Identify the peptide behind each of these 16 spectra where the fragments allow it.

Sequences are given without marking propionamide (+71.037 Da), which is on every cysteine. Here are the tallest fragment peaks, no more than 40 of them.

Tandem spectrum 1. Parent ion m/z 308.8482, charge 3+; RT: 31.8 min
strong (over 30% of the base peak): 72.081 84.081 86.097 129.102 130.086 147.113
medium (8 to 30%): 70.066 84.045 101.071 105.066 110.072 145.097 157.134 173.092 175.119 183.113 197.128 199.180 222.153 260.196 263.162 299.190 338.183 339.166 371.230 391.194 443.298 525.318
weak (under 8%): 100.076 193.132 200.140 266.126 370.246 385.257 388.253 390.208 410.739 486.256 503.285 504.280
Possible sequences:
1) SQAIHQLK (prob. 0.99)
Precursor mass error: +4.2 ppm | Bonds covered: 4 of 7 | Organism: Homo sapiens
Peaks accounted for:
147.113  y1
260.196  y2
388.253  y3
525.318  y4
263.162  y4²⁺
129.102  y1-H2O
130.086  y1-NH3
370.246  y3-H2O
371.230  y3-NH3
410.739  y7-NH3²⁺
84.045  Q-NH3 immonium
84.081  K-NH3 immonium
86.097  L/I immonium
101.071  Q immonium
110.072  H immonium

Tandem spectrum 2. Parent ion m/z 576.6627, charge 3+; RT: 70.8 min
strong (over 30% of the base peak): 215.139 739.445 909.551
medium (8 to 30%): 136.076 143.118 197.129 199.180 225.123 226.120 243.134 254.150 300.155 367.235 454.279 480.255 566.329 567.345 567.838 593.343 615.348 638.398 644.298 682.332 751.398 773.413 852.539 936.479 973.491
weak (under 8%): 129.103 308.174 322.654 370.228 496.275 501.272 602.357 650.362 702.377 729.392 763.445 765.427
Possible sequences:
1) LLPQGLAVYASPENKK (prob. 0.90)
Precursor mass error: +2.6 ppm | Bonds covered: 5 of 15 | Organism: Homo sapiens
Peaks accounted for:
615.348  y5
308.174  y5²⁺
702.377  y6
773.413  y7
936.479  y8
751.398  y14²⁺
129.103  y1-H2O
501.272  y4-NH3
199.180  a2
136.076  Y immonium

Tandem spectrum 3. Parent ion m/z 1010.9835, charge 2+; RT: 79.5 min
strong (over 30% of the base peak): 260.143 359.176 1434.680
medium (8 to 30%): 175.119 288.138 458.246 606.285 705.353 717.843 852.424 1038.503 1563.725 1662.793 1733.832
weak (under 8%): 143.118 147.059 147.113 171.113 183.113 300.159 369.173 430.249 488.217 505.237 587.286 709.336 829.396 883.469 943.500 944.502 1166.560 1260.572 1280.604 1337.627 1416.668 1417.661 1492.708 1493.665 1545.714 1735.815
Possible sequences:
1) CIAVEPGNQWFVTGSADR (prob. 0.99)
Precursor mass error: +2.6 ppm | Bonds covered: 13 of 17 | Organism: Homo sapiens
Peaks accounted for:
175.119  y1
505.237  y5
606.285  y6
705.353  y7
852.424  y8
1038.503  y9
1166.560  y10
1280.604  y11
1337.627  y12
1434.680  y13
717.843  y13²⁺
1563.725  y14
1662.793  y15
1733.832  y16
288.138  b2
359.176  b3
458.246  b4
587.286  b5
1416.668  y13-H2O
1417.661  y13-NH3
709.336  y13-NH3²⁺
1545.714  y14-H2O
147.059  a1
260.143  a2
430.249  a4
143.118  internal-AV-CO
171.113  internal-AV

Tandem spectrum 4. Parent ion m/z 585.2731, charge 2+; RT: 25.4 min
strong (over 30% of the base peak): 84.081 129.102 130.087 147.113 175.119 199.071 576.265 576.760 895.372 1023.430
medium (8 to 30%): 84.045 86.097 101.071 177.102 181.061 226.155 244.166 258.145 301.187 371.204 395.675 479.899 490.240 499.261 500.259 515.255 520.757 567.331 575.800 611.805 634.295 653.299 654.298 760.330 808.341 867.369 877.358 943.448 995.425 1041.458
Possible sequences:
1) RGFEGSCSQK (prob. 0.99)
Precursor mass error: +1.8 ppm | Bonds covered: 5 of 9 | Organism: Homo sapiens
Peaks accounted for:
147.113  y1
490.240  b4
634.295  b6
808.341  b7
895.372  b8
1023.430  b9
129.102  y1-H2O
130.087  y1-NH3
258.145  y2-NH3
995.425  y9-H2O
877.358  b8-H2O
576.265  precursor-H2O²⁺
576.760  precursor-NH3²⁺
84.045  E-H2O immonium
84.081  K-NH3 immonium
101.071  Q immonium

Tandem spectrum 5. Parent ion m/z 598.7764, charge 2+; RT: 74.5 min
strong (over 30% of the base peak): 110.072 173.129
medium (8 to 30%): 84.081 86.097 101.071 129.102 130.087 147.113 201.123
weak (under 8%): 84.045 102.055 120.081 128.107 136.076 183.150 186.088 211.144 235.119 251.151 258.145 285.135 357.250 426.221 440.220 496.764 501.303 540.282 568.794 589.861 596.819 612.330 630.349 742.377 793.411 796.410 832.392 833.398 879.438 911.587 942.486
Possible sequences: unidentified

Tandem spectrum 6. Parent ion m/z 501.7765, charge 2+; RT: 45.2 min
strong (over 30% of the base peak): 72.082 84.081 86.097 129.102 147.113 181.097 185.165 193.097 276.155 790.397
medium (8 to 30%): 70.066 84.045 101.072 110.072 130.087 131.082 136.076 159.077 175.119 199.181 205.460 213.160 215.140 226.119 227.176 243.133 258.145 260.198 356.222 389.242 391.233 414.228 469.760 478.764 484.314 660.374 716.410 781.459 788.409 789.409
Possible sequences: no reliable match

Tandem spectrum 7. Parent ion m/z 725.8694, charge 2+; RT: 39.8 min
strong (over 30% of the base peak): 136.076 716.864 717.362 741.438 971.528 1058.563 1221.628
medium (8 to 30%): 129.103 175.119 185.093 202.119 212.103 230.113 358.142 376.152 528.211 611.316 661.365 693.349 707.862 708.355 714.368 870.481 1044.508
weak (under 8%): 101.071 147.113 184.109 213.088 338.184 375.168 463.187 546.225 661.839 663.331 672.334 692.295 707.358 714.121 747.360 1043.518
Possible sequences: no peptide assigned

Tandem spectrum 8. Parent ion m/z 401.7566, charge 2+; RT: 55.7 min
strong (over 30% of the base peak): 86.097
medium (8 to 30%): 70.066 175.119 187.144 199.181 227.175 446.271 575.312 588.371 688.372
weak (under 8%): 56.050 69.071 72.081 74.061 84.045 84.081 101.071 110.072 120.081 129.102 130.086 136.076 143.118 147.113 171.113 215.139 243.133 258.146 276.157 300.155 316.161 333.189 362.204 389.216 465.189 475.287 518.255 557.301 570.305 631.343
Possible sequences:
1) TILLNTK (prob. 0.60)
2) something else (prob. 0.40)
Peaks accounted for:
147.113  y1
362.204  y3
475.287  y4
588.371  y5
215.139  b2
129.102  y1-H2O
130.086  y1-NH3
74.061  a1
187.144  a2
199.181  internal-IL-CO
227.175  internal-IL
84.081  K-NH3 immonium
86.097  L/I immonium

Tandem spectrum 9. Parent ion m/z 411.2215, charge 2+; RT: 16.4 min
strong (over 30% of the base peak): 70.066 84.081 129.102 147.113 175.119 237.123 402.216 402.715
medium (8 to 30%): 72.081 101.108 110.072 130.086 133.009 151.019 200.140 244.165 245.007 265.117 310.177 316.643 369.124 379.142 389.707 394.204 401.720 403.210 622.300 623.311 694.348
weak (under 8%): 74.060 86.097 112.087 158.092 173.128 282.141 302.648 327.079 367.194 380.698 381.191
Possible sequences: unidentified

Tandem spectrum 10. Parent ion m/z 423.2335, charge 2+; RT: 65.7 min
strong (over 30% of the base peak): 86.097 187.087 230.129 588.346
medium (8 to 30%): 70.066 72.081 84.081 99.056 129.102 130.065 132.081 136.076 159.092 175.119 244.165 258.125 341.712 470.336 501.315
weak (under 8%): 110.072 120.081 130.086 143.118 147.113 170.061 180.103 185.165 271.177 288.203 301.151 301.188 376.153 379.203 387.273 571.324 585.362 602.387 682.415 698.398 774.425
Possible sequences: no peptide assigned

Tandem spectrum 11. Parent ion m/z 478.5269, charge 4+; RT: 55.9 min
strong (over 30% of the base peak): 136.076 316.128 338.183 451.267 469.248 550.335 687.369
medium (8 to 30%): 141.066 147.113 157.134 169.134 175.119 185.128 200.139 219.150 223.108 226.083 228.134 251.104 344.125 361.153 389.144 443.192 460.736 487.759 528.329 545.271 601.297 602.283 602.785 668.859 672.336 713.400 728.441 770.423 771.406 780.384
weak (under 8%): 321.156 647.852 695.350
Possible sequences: no peptide assigned

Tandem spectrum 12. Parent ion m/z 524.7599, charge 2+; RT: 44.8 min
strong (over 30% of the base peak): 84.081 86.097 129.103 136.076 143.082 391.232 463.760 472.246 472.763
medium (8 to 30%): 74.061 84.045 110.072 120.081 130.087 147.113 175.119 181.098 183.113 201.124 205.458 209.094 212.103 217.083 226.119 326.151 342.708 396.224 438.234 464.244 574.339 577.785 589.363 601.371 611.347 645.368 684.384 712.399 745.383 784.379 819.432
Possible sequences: unassigned

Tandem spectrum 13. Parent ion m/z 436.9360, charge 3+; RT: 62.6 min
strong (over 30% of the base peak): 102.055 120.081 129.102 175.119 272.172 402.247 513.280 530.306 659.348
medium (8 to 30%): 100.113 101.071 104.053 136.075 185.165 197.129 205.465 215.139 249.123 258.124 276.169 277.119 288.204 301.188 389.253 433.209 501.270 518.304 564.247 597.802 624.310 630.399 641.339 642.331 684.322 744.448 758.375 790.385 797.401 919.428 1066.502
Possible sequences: no peptide assigned

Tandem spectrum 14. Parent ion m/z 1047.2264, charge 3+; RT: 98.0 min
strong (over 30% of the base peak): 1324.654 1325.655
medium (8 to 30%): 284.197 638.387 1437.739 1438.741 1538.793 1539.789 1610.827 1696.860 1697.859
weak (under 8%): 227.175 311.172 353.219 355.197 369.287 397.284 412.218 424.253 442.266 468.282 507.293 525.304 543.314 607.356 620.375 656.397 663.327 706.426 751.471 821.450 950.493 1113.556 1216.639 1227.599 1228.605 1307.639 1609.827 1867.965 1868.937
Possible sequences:
1) TQAILLEMVGDLPDADIKPPENVLFVCK (prob. 0.35)
2) something else (prob. 0.65)
Peaks accounted for:
1216.639  y10

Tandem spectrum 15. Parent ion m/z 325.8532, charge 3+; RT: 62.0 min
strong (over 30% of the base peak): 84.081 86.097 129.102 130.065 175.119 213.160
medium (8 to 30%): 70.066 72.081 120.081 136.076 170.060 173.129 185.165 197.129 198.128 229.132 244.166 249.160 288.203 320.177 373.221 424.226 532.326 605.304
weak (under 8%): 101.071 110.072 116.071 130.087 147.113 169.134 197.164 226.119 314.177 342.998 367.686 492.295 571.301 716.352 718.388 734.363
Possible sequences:
1) KLMDEVIK (prob. 0.35)
2) something else (prob. 0.65)
Peaks accounted for:
147.113  y1
734.363  y6
367.686  y6²⁺
424.226  y7²⁺
373.221  b3
716.352  b6
320.177  precursor-NH3³⁺
72.081  V immonium
86.097  L/I immonium

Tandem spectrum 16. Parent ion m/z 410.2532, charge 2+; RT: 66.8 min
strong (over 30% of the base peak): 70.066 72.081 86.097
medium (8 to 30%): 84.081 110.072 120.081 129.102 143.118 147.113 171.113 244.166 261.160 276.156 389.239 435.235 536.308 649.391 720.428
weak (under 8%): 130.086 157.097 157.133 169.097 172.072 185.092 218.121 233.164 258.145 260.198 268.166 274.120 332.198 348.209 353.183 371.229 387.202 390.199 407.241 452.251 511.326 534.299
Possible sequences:
1) VAIFIEK (prob. 0.95)
Precursor mass error: +2.0 ppm | Bonds covered: 6 of 6 | Organism: Homo sapiens
Peaks accounted for:
147.113  y1
276.156  y2
389.239  y3
536.308  y4
649.391  y5
720.428  y6
171.113  b2
129.102  y1-H2O
130.086  y1-NH3
258.145  y2-H2O
371.229  y3-H2O
143.118  a2
233.164  internal-IF-CO
261.160  internal-IF
332.198  internal-AIF
390.199  internal-FIE
72.081  V immonium
84.081  K-NH3 immonium
86.097  L/I immonium
120.081  F immonium

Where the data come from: The sample was sourced from Homo sapiens. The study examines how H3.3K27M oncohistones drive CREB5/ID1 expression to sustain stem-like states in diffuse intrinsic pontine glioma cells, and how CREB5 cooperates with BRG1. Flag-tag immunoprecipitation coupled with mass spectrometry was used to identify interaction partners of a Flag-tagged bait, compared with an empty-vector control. Conditions of this sample: material: anti-Flag immunoprecipitate from whole-cell lysate; extract: Flag affinity pull-down, SDS-PAGE gel bands. The digestion used trypsin. These are HCD spectra acquired on Q Exactive HF.